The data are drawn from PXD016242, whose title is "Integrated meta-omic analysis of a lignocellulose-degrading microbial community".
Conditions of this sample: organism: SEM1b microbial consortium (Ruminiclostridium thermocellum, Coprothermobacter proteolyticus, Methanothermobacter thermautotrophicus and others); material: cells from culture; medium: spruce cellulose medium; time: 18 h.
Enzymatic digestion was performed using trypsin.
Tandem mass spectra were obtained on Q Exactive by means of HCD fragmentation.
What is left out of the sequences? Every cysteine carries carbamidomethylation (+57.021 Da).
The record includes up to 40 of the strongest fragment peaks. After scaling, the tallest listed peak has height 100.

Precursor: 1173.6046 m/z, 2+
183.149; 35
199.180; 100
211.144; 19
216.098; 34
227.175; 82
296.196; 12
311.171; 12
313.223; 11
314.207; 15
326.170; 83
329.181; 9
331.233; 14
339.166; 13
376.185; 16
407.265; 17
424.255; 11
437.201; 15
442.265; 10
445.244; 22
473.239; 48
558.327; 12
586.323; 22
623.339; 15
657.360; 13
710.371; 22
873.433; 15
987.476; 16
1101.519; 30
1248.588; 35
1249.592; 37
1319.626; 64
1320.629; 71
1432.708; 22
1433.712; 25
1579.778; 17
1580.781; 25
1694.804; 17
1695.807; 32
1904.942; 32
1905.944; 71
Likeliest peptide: LISQPIDFIAFNNYSSEFIK [secure, 99%]
Elemental formula: C111H164N24O32
Calculated monoisotopic mass: 2345.1943 Da
Error: +0.1 ppm
Explained intensity: 93%
Cleavages seen: 14 of 19
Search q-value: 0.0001
Neutral mass: 2345.195 Da
Order not shown by the fragments: P5-I6, S16-E17, F18-K20
Peak identities:
mz,ion
407.265,y3
623.339,y5
710.371,y6
873.433,y7
987.476,y8
1101.519,y9
1248.588,y10
1319.626,y11
1432.708,y12
1579.778,y13
1694.804,y14
1904.942,y16
227.175,b2
314.207,b3
442.265,b4
296.196,b3-18
424.255,b4-18
199.180,a2
183.149,internal PI-28
211.144,internal PI
216.098,internal SQ
311.171,internal ISQ-18
326.170,internal PID
329.181,internal ISQ
376.185,internal IDF
473.239,internal PIDF
586.323,internal PIDFI
657.360,internal PIDFIA
1249.592,y10 iso1
1320.629,y11 iso1
1433.712,y12 iso1
1580.781,y13 iso1
1695.807,y14 iso1
1905.944,y16 iso1